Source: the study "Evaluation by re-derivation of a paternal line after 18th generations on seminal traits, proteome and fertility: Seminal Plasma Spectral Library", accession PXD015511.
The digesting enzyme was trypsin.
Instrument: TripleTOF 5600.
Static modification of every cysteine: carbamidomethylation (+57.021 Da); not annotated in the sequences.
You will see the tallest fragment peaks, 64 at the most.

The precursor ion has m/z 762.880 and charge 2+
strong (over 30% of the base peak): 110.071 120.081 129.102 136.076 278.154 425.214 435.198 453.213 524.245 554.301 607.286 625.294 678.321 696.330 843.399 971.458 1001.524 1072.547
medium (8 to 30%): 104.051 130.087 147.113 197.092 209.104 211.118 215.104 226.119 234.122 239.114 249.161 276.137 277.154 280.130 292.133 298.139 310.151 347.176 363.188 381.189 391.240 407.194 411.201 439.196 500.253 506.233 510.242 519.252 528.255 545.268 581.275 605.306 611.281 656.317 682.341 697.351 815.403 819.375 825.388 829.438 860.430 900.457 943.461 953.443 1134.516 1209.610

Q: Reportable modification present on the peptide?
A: Yes (acetylation on the N-terminus).

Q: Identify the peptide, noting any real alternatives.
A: [Acetyl]-ATTHATAFQYLMK
Confidence in the match: firm, 99%

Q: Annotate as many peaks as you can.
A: 104.051 [Imm-M] | 110.071 [Imm-H] | 120.081 [Imm-F] | 129.102 [y1-H2O] | 130.087 [y1-NH3] | 136.076 [Imm-Y] | 147.113 [y1] | 197.092 [b2-H2O] | 209.104 [internal-HA] | 211.118 [internal-TH-CO] | 215.104 [b2] | 239.114 [internal-TH] | 249.161 [internal-YL-CO] | 277.154 [internal-YL] | 278.154 [y2] | 298.139 [b3-H2O] | 310.151 [internal-THA] | 381.189 [internal-HATA] | 391.240 [y3] | 411.201 [internal-TTHA] | 425.214 [a4] | 435.198 [b4-H2O] | 439.196 [internal-FQY] | 453.213 [b4] | 506.233 [b5-H2O] | 524.245 [b5] | 528.255 [y9-NH3^2] | 554.301 [y4] | 605.306 [y10^2] | 607.286 [b6-H2O] | 625.294 [b6] | 678.321 [b7-H2O] | 696.330 [b7] | 697.351 [y12-H2O^2] | 815.403 [a8] | 825.388 [b8-H2O] | 829.438 [y6] | 843.399 [b8] | 900.457 [y7] | 943.461 [a9] | 953.443 [b9-H2O] | 971.458 [b9] | 1001.524 [y8] | 1072.547 [y9] | 1134.516 [b10] | 1209.610 [y10]

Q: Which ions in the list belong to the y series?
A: y1, y2, y3, y4, y6, y7, y8, y9 and y10.

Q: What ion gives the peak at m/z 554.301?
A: Peak at m/z 554.301, assigned y4: the last 4 residues (YLMK), charge 1+.

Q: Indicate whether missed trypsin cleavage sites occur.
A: No.